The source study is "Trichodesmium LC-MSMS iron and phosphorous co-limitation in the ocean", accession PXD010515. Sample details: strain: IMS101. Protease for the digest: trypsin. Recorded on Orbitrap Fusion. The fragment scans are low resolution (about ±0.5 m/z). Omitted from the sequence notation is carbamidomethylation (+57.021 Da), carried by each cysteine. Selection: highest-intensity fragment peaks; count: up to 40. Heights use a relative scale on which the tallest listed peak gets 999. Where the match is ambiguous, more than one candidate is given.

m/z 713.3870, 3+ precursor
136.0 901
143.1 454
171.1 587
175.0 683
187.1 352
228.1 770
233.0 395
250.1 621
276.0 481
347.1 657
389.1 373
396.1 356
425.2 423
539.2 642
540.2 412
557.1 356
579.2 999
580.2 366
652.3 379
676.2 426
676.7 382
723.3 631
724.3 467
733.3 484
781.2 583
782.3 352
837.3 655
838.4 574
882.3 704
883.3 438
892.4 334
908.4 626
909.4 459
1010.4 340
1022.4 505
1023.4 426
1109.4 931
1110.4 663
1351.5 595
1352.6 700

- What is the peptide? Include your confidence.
  - VAGFISVLGGQSNANALNHLR [99%]

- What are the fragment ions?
  143.1 is a2 | 171.1 is b2 | 175.0 is y1 | 228.1 is b3 | 425.2 is y3 | 539.2 is y4 | 652.3 is y5 | 676.2 is y13++ | 723.3 is y6 | 733.3 is y14++ | 837.3 is y7 | 882.3 is y17++ | 908.4 is y8 | 909.4 is y8 isotope | 1022.4 is y9 | 1109.4 is y10 | 1110.4 is y10 isotope | 1351.5 is y13

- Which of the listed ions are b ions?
  b2 and b3.

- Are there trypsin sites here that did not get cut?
  Zero missed sites.

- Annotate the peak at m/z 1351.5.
  The m/z 1351.5 peak is y13, meaning the last 13 residues (GGQSNANALNHLR), charge 1+.